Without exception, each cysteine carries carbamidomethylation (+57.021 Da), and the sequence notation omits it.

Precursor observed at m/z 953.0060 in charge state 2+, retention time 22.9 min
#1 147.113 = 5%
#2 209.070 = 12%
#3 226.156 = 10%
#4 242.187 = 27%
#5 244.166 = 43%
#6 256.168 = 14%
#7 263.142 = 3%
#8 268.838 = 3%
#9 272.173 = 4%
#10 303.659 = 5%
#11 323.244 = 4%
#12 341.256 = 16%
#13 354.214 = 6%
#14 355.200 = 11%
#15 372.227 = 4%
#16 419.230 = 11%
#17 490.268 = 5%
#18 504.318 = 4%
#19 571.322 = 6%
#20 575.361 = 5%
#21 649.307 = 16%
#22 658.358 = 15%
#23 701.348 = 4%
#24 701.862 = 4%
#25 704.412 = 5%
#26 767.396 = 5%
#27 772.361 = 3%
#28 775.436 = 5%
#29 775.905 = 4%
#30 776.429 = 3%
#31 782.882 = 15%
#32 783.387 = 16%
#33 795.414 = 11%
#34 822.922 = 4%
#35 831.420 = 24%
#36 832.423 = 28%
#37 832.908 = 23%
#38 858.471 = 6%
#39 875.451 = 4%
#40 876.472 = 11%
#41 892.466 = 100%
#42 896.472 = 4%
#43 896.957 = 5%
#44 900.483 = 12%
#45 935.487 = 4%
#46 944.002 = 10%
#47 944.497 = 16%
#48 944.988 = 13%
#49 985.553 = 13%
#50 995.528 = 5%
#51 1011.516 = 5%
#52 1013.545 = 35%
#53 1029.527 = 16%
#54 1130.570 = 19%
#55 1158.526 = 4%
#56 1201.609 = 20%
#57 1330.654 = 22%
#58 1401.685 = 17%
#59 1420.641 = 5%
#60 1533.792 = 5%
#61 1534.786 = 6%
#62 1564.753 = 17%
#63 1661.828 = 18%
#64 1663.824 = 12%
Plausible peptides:
- LKVYAEATHPHSAQQPK (firm, 99%)
Modified residues: none; Elemental formula: C85H133N25O25; Error: +3.7 ppm; Backbone bonds with an ion: 15 of 16; Measured neutral mass: 1903.997 Da; Residues whose order the peaks leave open: A13-Q14
Labelled peaks: 147.11 = y1, 244.17 = y2, 372.23 = y3, 571.32 = y5, 658.36 = y6, 795.41 = y7, 892.47 = y8, 1029.53 = y9, 1130.57 = y10, 1201.61 = y11, 1330.65 = y12, 1401.69 = y13, 701.35 = y13(2+), 1564.75 = y14, 782.88 = y14(2+), 1663.82 = y15, 832.42 = y15(2+), 896.47 = y16(2+), 242.19 = b2, 341.26 = b3, 504.32 = b4, 575.36 = b5, 775.44 = b7, 1013.55 = b9, 1533.79 = b14, 767.40 = b14(2+), 1661.83 = b15, 831.42 = b15(2+), 226.16 = y2-H2O, 354.21 = y3-H2O, 355.20 = y3-NH3, 1011.52 = y9-H2O, 323.24 = b3-H2O, 858.47 = b8-H2O, 995.53 = b9-H2O, 822.92 = b15-NH3(2+), 985.55 = a9, 944.00 = precursor-H2O(2+), 944.50 = precursor-NH3(2+), 263.14 = int VY, 649.31 = int PHSAQQ, 783.39 = y14(2+) isotope, 1534.79 = b14 isotope

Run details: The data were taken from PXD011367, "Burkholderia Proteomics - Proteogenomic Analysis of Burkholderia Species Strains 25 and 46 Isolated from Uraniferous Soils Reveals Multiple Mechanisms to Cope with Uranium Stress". organism=Burkholderia sp. H5.7(2011). Recorded for this sample: strain: SRS-46; genome: SAMN08567954; material: cells; treatment: untreated (no uranium); dose: 0 µM uranium; time: 1 day; medium: 4 M medium with 0.04% yeast extract. Proteins were digested with trypsin. MS/MS acquired on Q Exactive.